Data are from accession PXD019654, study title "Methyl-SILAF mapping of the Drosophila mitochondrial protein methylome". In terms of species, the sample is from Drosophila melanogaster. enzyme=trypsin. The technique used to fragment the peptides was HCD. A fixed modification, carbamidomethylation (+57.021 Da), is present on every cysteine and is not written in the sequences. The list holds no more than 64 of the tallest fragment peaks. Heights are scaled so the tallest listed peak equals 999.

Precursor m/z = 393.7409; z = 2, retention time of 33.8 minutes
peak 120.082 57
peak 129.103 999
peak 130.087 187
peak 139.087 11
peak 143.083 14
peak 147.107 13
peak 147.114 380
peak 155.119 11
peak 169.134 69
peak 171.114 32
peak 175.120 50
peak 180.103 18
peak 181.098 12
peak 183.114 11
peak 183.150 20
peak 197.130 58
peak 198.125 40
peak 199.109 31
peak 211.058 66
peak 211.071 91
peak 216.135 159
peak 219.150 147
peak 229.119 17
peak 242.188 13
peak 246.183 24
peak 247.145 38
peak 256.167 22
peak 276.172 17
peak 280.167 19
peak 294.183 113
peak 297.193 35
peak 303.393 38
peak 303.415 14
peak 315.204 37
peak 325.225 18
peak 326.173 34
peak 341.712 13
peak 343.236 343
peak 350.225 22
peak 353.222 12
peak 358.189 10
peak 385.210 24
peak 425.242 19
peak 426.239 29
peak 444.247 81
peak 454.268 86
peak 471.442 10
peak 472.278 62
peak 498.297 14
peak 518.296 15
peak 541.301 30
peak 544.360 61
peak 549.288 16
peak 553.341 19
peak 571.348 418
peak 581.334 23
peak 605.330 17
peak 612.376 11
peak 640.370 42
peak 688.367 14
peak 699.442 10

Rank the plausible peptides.
SKVEPVK
Confidence: 99%

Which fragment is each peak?
129.103 [y1-H2O] | 571.348 [y5] | 147.114 [y1] | 343.236 [y3] | 130.087 [y1-NH3] | 216.135 [b2] | 454.268 [y4-H2O] | 444.247 [b4] | 169.134 [internal-PV-CO] | 472.278 [y4] | 197.130 [internal-PV] | 640.370 [b6] | 198.125 [b2-H2O] | 315.204 [b3] | 297.193 [b3-H2O] | 326.173 [internal-VEP] | 199.109 [b2-NH3] | 541.301 [b5] | 426.239 [b4-H2O] | 246.183 [y2] | 350.225 [y6++] | 425.242 [internal-VEPV] | 553.341 [y5-H2O] | 325.225 [y3-H2O] | 229.119 [internal-VE] | 341.712 [y6-NH3++] | 612.376 [a6] | 699.442 [y6]

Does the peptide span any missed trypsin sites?
1, after K2.

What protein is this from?
MICOS complex subunit Mic60 (Mitofilin, P91928), residues 170 to 176.

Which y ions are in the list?
y1, y2, y3, y4, y5 and y6.

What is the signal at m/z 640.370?
It is b6 at m/z 640.370: the first 6 residues (SKVEPV), charge 1+.